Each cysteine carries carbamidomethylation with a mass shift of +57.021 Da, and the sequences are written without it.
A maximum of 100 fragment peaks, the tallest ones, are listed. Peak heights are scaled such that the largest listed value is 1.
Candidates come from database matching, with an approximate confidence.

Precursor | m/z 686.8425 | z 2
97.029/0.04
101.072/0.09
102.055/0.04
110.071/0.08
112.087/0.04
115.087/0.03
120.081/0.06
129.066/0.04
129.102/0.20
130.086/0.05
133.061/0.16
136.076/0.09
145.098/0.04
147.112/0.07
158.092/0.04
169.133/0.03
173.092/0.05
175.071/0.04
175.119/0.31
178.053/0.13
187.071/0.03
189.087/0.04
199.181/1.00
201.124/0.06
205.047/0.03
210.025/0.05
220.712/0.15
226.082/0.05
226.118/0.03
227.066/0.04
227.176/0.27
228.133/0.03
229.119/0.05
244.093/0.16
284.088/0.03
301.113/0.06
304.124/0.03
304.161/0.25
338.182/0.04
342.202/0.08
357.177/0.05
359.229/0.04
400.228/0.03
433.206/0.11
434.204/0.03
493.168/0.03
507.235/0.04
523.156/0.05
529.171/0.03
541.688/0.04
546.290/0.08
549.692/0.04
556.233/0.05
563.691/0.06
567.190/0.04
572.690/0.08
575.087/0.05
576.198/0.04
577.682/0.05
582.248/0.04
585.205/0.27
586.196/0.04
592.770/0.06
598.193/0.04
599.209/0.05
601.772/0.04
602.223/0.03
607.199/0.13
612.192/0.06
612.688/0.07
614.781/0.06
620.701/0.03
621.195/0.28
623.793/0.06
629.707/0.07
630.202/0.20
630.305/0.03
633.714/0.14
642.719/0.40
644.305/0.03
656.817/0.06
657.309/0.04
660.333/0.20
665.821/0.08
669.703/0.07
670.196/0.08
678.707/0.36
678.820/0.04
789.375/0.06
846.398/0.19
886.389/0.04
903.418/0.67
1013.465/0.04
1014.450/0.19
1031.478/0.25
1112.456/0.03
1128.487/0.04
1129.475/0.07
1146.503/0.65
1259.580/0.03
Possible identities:
1. LIDQGGENLEER (99%)
Modifications: none; Chemical formula: C56H93N17O23; Monoisotopic mass: 1371.6630 Da; Error: +5.4 ppm; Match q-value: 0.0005; Protein's organism: Plasmodium falciparum; Residues the ladder does not order: none
Marked peaks: 101.072 is imm. Q; 102.055 is imm. E; 112.087 is imm. R-NH3; 158.092 is y1-NH3; 175.119 is y1; 187.071 is GE internal; 199.181 is a2; 201.124 is ID-CO internal; 227.176 is b2; 228.133 is NL internal; 229.119 is ID internal; 244.093 is DQ internal; 301.113 is DQG internal; 304.161 is y2; 342.202 is b3; 357.177 is IDQ internal; 433.206 is y3; 507.235 is y9-H2O^2; 546.290 is y4; 630.305 is y11^2; 660.333 is y5; 789.375 is y6; 846.398 is y7; 886.389 is y8-NH3; 903.418 is y8; 1013.465 is y9-H2O; 1014.450 is y9-NH3; 1031.478 is y9; 1128.487 is y10-H2O; 1129.475 is y10-NH3; 1146.503 is y10; 1259.580 is y11

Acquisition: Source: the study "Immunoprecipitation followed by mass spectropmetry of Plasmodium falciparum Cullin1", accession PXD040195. Organism: Plasmodium falciparum 3D7. Protease: trypsin. Mass spectrometer Q Exactive HF, fragmentation HCD.